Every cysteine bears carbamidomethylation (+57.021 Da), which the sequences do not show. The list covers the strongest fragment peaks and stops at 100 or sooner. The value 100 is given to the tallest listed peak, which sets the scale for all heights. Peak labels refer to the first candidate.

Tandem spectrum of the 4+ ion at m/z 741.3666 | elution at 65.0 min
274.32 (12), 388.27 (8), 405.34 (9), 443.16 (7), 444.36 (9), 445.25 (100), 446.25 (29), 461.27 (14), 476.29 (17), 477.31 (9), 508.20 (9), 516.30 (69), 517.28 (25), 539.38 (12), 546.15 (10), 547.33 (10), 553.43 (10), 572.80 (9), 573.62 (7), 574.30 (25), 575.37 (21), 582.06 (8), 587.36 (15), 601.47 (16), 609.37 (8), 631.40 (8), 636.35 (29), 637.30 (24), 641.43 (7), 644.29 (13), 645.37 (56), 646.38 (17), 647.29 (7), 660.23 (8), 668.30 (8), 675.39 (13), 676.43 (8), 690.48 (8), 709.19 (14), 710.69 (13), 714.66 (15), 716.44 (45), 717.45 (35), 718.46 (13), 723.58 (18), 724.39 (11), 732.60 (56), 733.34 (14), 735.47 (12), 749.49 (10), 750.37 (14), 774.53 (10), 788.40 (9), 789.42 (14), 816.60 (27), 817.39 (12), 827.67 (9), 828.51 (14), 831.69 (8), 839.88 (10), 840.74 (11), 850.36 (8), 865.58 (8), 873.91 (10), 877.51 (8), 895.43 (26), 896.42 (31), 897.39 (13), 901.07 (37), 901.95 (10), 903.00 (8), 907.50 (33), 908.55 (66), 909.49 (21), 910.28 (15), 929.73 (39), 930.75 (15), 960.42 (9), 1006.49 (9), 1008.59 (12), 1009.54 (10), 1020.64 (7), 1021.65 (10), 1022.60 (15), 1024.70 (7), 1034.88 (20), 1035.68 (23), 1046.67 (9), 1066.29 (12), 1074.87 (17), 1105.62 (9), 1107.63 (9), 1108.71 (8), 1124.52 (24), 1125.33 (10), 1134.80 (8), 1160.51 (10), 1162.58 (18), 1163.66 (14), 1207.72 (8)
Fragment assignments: y_2 274.32, y_3 388.27, y_4 445.25, y_5 516.30, y_6 645.37, y_7 716.44, y_16(2+) 901.07, y_17(2+) 929.73, b_7 735.47, b_8 895.43, b_10(2+) 553.43, b_11 1162.58, b_11(2+) 582.06, b_13(2+) 723.58, b_10 or y_20-H2O(2+) 1105.62, y_4 iso1 446.25, y_5 iso1 517.28, y_6 iso1 646.38, b_11 iso1 1163.66
Sequence: VKGSDTFCPLGPWMVTHFSVAEAGNVR
Confidence: 99%
Modifications: only the fixed ones; Calculated mass: 2961.4266 Da; Precursor error: +3.6 ppm; Explained intensity: 33%; Bonds covered: 11 of 26; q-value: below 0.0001; Species: Cutibacterium granulosum; Neutral mass: 2961.437 Da

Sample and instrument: Sample from Cutibacterium granulosum DSM 20700. Digestion: trypsin. For these measurements the instrument was Orbitrap Fusion Lumos and fragmentation was done by CID. MS2 resolution: low (0.5 m/z tolerance).